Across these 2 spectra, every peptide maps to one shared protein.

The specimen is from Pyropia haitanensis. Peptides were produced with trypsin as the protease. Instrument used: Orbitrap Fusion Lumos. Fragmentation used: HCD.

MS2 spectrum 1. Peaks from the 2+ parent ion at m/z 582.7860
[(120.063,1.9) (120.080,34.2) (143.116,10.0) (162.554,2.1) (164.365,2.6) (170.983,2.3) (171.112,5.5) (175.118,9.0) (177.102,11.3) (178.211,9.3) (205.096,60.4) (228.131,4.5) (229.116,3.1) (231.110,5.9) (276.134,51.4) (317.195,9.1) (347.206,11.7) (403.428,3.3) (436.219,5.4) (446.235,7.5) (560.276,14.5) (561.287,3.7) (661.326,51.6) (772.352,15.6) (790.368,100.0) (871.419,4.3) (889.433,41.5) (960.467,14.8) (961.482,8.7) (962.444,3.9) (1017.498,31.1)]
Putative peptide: FGAVETNEAAR
Certainty: secure, 99%
Labelled peaks: 175.118 is y(1), 317.195 is y(3), 446.235 is y(4), 560.276 is y(5), 661.326 is y(6), 790.368 is y(7), 889.433 is y(8), 960.467 is y(9), 1017.498 is y(10), 205.096 is b(2), 276.134 is b(3), 772.352 is y(7)-H2O, 871.419 is y(8)-H2O, 436.219 is y(8)-H2O 2+, 177.102 is a(2), 143.116 is int. AV-CO, 171.112 is int. AV, 229.116 is int. VE, 120.080 is imm. F

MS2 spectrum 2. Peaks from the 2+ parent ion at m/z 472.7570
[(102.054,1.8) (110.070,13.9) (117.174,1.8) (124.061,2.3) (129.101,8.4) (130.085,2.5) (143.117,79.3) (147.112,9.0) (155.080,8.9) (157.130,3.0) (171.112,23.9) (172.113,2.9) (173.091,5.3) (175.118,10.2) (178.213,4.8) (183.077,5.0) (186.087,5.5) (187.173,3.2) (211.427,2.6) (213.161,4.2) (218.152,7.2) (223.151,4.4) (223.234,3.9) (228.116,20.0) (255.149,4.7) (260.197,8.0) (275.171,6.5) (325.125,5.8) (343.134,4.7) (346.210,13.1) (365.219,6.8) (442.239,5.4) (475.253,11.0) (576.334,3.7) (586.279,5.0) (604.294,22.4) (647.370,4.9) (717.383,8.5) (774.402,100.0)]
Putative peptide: AVGLEEAGAK
Certainty: secure, 99%
Labelled peaks: 147.112 is y(1), 218.152 is y(2), 275.171 is y(3), 346.210 is y(4), 475.253 is y(5), 604.294 is y(6), 717.383 is y(7), 774.402 is y(8), 171.112 is b(2), 129.101 is y(1)-H2O, 130.085 is y(1)-NH3, 586.279 is y(6)-H2O, 143.117 is a(2), 102.054 is imm. E

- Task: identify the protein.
  Uncharacterized protein (I4F81_010684, A0ACC3CDZ8, Pyropia yezoensis).

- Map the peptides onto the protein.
  AVGLEEAGAK (246-255), FGAVETNEAAR (391-401).

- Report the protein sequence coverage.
  Coverage: 21 of 549 residues, 4%.